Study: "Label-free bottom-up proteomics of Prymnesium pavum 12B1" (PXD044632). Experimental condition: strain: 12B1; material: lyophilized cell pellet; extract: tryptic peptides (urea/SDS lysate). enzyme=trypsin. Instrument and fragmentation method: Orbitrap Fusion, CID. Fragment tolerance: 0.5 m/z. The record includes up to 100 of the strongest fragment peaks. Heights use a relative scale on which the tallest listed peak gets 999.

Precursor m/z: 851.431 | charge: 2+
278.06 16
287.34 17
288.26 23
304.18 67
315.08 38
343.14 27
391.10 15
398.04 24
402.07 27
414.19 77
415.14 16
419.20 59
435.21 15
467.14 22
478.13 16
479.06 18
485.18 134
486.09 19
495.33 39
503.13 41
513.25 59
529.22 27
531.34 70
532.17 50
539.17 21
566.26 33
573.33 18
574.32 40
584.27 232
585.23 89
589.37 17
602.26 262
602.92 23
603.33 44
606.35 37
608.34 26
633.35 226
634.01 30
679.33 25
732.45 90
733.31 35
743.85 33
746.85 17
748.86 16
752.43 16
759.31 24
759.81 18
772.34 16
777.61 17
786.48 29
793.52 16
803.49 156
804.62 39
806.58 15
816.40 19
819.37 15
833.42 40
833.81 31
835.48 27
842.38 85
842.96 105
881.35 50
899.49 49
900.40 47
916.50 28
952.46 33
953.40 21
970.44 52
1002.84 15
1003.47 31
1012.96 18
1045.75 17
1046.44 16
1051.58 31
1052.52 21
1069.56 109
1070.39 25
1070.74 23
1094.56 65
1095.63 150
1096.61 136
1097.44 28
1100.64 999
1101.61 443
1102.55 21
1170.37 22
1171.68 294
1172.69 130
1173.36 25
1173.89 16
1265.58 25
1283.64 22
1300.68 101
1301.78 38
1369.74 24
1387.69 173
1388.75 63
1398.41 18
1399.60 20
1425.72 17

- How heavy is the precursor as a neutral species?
  Taking the proton mass 1.00728 off the m/z and then multiplying by 2 gives 1700.847 Da.

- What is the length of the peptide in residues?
  Peptide length = 17 residues.

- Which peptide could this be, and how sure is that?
  SGAVSEAPSLAVTLDER (firm)

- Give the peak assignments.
  y10 1100.64, y10 M+1 1101.61, y11 1171.68, b7 602.26, b7-H2O 584.27, y5 633.35, y13 1387.69, y7 803.49, y11 M+1 1172.69, b12 1069.56, y12 1300.68, y6 732.45, b7-H2O M+1 585.23, prec-H2O^2+ 842.38, b6 531.34, y2 304.18, y13 M+1 1388.75, b6-H2O 513.25, y3 419.20, b11 970.44, a7 574.32, y7 M+1 804.62, y12 M+1 1301.78, b4 315.08, y6 M+1 733.31, b11-H2O 952.46, b12-H2O 1051.58, y9 1003.47, y8 916.50, b12 M+1 1070.39, y13-H2O 1369.74, b12-H2O M+1 1052.52, b11-H2O M+1 953.40

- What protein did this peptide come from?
  Serine--tRNA ligase (AB1Y20_013213, A0AB34IL21), residues 39 to 55.

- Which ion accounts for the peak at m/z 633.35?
  At m/z 633.35: y5, corresponding to the last 5 residues (TLDER), charge 1+.

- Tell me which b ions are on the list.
  b4, b6, b7, b11 and b12.

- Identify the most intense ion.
  Peak at m/z 1100.64, assigned y10: the last 10 residues (PSLAVTLDER), charge 1+.